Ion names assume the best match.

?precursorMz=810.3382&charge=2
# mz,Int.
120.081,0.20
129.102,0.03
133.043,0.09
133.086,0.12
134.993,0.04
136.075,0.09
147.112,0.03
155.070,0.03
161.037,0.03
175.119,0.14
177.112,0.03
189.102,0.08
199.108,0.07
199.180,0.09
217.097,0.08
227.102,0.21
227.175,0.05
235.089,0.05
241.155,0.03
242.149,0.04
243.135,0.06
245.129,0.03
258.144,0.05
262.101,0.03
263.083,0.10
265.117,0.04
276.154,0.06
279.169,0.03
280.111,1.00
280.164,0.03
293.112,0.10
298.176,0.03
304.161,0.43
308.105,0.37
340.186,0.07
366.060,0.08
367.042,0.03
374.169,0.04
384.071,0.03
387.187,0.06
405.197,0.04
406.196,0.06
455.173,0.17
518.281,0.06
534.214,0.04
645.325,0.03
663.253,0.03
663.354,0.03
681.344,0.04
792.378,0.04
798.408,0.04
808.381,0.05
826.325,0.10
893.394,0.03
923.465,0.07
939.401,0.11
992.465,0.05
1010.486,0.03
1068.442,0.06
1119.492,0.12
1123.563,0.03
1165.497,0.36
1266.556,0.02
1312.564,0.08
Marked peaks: 175.12 y1 +R, 304.16 y2 +E, 534.21 y4 +S[Formyl]D, 663.25 y5 +E, 826.33 y6 +Y, 939.40 y7 +I, 1068.44 y8 +E, 1165.50 y9 +P, 1312.56 y10 +F, 308.11 b2 +C[Carbamidomethyl]F, 455.17 b3 +F, 133.04 a1, 280.11 a2, 199.11 int(PE-28), 227.10 int(PE), 243.14 int(EI), 245.13 int(FP), 265.12 int(YE-28), 293.11 int(YE), 340.19 int(PEI), 374.17 int(FPE), 406.20 int(EIY), 120.08 Imm-F, 136.08 Imm-Y
Plausible peptides:
1. C[Carbamidomethyl]FFPEIYES[Formyl]DER - probable
PTMs: carbamidomethylation on C1 and formylation on S9
Formula: C72H98N16O25S
Calculated mass: 1618.6610 Da
Mass error: +0.5 ppm
Backbone bonds with an ion: 9 of 11
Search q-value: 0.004
Neutral mass: 1618.662 Da

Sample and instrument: This one is from Arabidopsis thaliana. Conditions of this sample: material: recombinant GST-RCD1 protein; treatment: in vitro kinase assay with GST-PPK1; extract: TiO2 phosphopeptide enrichment. Enzyme: trypsin. Note that the data were acquired on Q Exactive HF with HCD fragmentation.